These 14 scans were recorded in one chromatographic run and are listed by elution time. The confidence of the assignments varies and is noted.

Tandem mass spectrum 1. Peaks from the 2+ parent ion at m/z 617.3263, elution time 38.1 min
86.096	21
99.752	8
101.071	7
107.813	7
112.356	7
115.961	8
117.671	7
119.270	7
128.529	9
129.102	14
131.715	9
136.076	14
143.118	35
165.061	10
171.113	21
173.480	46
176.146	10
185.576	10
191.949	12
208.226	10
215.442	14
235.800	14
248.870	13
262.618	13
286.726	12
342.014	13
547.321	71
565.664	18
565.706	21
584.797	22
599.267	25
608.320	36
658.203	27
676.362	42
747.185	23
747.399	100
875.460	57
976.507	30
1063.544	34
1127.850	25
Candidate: GLSTQAEGTRTL (firm)
Elemental formula: C50H88N16O20
Calculated mass: 1232.6361 Da
Observed mass: 1232.638 Da
Fragment assignments:
86.096	immonium L/I
101.071	immonium Q
143.118	a2
171.113	b2
547.321	y5
608.320	precursor-H2O²⁺
676.362	y6
747.399	y7
875.460	y8
976.507	y9
1063.544	y10

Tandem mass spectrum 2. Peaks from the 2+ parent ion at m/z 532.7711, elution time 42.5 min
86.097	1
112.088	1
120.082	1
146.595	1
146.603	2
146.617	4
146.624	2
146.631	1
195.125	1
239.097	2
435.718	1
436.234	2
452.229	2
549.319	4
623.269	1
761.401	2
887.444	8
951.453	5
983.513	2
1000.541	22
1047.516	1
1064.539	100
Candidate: RM(+15.99)PDGGFRL (tentative)
Observed mass: 1063.528 Da
Fragment assignments:
86.097	immonium L/I
112.088	immonium R-NH3
120.082	immonium F
452.229	b4-CH4SO
549.319	y5
761.401	y7

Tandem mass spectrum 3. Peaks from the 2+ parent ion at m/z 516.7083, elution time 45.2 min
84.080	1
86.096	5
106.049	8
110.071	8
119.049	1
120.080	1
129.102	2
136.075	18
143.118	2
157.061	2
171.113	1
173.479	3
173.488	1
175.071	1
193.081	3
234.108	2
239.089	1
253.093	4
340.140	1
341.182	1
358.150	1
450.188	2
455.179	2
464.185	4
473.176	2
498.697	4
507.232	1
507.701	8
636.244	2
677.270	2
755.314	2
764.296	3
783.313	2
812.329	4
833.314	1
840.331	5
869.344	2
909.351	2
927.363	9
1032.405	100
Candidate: unidentified
Observed mass: 1031.402 Da

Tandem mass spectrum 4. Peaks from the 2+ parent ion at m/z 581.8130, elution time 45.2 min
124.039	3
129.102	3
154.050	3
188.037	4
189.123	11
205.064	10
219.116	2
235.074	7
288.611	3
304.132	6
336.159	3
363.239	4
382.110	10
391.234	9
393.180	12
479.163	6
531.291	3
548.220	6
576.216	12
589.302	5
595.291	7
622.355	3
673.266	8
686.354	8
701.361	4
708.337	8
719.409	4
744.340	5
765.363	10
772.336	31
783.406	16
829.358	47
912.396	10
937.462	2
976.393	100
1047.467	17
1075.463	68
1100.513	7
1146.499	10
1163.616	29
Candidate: unassigned
Observed mass: 1161.611 Da

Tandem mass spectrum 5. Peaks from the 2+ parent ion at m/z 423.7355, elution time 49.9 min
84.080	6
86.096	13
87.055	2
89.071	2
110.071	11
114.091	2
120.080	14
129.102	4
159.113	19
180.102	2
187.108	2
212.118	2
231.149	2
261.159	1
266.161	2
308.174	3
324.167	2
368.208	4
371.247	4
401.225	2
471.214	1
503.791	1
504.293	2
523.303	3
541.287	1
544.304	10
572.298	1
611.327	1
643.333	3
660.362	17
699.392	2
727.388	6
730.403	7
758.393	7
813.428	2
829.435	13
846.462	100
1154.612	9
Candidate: unidentified
Observed mass: 845.456 Da

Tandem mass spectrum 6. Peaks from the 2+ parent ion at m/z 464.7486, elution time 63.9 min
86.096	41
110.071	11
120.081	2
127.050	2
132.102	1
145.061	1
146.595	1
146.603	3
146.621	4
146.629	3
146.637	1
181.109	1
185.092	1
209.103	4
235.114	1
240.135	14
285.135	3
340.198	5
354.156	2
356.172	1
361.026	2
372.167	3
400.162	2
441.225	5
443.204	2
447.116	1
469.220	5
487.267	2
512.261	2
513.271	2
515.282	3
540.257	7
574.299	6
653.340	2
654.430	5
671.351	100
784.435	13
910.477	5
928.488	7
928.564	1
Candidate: GSLPSFHAI (firm)
Elemental formula: C43H65N11O12
Calculated mass: 927.4814 Da
Observed mass: 927.483 Da
Fragment assignments:
86.096	immonium L/I
110.071	immonium H
120.081	immonium F
127.050	b2-H2O
132.102	y1
145.061	b2
181.109	internal HA-CO
185.092	internal PS
209.103	internal HA
240.135	b3-H2O
285.135	internal FH
340.198	y3
354.156	internal SFH-H2O
356.172	internal FHA
372.167	internal SFH
443.204	internal SFHA
469.220	internal PSFH
487.267	y4
540.257	internal PSFHA
574.299	y5
653.340	y6-H2O
671.351	y6
784.435	y7
928.488	precursor

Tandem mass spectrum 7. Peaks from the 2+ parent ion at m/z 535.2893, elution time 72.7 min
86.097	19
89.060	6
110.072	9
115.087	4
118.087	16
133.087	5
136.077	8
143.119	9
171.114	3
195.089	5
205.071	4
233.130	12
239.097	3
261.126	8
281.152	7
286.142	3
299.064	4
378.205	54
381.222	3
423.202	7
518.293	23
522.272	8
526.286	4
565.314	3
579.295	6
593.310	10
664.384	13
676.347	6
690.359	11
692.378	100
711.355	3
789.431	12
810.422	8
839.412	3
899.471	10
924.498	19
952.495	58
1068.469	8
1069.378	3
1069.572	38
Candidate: GIDIHGVPYV (good)
Elemental formula: C50H76N12O14
Calculated mass: 1068.5604 Da
Observed mass: 1068.564 Da
Fragment assignments:
86.097	immonium L/I
110.072	immonium H
118.087	y1
136.077	immonium Y
143.119	a2
171.114	b2
195.089	internal HG
233.130	internal PY-CO
261.126	internal PY
281.152	y2
286.142	b3
378.205	y3
423.202	internal DIHG
526.286	precursor-H2O²⁺
565.314	a6
593.310	b6
664.384	a7
692.378	b7
789.431	b8
899.471	y8
924.498	a9
952.495	b9
1069.572	precursor

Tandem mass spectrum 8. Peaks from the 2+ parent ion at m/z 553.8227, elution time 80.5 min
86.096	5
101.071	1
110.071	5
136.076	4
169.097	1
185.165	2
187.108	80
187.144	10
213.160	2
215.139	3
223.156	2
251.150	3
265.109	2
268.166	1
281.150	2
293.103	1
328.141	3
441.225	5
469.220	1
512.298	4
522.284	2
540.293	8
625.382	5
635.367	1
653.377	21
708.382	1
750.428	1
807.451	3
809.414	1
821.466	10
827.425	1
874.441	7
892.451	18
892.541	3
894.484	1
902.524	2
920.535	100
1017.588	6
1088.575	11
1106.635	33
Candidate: no reliable match
Observed mass: 1105.631 Da

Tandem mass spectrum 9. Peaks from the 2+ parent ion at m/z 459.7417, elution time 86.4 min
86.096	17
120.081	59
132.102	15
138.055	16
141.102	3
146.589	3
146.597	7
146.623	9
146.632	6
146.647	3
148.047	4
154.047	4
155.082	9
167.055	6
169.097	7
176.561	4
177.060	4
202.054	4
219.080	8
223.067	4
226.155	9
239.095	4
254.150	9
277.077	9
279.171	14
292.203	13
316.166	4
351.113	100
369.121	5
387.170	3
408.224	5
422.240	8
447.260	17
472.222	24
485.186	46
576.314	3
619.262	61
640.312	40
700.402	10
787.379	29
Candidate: AM(+15.99)PGVPAFL (good)
Elemental formula: C43H67N9O11S
Calculated mass: 917.4681 Da
Observed mass: 917.469 Da
Fragment assignments:
86.096	immonium L/I
120.081	immonium F
132.102	y1
155.082	b2-CH4SO
219.080	b2
254.150	internal PGV
279.171	y2
316.166	internal PAF
408.224	b5-CH4SO
422.240	internal PGVPA
447.260	y4
472.222	b5
576.314	b7-CH4SO
640.312	b7
700.402	y7
787.379	b8

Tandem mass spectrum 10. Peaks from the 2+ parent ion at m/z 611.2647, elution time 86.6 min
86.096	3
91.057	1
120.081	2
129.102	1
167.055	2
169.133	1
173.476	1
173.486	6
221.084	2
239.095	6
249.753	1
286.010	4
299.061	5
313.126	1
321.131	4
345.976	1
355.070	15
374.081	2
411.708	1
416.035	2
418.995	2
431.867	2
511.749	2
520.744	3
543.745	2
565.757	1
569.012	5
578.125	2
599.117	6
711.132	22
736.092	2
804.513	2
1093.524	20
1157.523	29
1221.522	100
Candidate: not identified
Observed mass: 1220.515 Da

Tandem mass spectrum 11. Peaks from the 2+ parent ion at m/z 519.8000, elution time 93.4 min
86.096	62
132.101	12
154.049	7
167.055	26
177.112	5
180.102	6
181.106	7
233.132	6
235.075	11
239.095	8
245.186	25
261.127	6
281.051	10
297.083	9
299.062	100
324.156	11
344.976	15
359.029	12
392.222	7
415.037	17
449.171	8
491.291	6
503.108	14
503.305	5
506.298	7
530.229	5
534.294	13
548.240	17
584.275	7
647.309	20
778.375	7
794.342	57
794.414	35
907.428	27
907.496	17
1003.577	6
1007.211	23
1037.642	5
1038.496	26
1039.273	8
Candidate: LM(+15.99)PPEPIII (fair); or LPPEM(+15.99)PILI (speculative)
Observed mass: 1037.585 Da
Fragment assignments under the best match:
86.096	immonium L/I
132.101	y1
233.132	a2
245.186	y2
261.127	b2
324.156	internal PPE
534.294	internal PPEPI
584.275	b5
794.414	b7
907.496	b8

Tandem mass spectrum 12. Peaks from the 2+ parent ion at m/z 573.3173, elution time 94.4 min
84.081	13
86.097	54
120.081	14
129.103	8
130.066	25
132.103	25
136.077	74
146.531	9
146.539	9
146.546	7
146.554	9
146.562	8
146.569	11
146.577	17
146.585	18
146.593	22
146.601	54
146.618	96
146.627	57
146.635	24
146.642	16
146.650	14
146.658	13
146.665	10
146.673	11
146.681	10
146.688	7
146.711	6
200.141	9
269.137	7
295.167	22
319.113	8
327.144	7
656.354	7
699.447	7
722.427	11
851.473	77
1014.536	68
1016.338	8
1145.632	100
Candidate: KLGLFYEYL (fair)
Observed mass: 1144.620 Da
Fragment assignments:
84.081	immonium K-NH3
86.097	immonium L/I
120.081	immonium F
132.103	y1
136.077	immonium Y
295.167	y2
722.427	b6
851.473	b7
1014.536	b8
1145.632	precursor

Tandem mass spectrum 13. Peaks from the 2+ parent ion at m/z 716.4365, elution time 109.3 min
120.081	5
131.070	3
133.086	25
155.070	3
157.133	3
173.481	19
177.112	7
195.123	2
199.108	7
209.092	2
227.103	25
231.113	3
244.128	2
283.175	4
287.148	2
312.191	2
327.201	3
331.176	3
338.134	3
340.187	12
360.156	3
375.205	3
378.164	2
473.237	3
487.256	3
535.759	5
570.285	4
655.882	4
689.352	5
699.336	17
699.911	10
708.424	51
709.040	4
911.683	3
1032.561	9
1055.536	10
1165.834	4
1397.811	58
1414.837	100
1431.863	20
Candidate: no confident match
Observed mass: 1430.858 Da

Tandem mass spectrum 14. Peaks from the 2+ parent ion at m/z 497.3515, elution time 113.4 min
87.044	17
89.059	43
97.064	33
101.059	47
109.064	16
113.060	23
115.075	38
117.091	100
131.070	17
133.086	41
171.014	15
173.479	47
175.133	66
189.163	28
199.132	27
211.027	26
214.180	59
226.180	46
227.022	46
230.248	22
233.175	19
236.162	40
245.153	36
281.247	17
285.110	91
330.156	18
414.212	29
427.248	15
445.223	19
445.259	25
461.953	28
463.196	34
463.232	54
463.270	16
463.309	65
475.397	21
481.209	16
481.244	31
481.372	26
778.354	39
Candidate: no reliable match
Observed mass: 992.688 Da

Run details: The sample is from Homo sapiens. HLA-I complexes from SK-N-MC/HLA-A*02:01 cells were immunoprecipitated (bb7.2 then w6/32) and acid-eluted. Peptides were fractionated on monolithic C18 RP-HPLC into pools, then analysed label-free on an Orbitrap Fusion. Sample details: run type: fraction series; strain: SK-N-MC expressing HLA-A*02:01; material: cells; health: Ewing sarcoma; treatment: untreated; extract: HLA class I peptides (bb7.2 immunoprecipitation); fraction: 3. Protease: none. The peptides were measured on Orbitrap Fusion.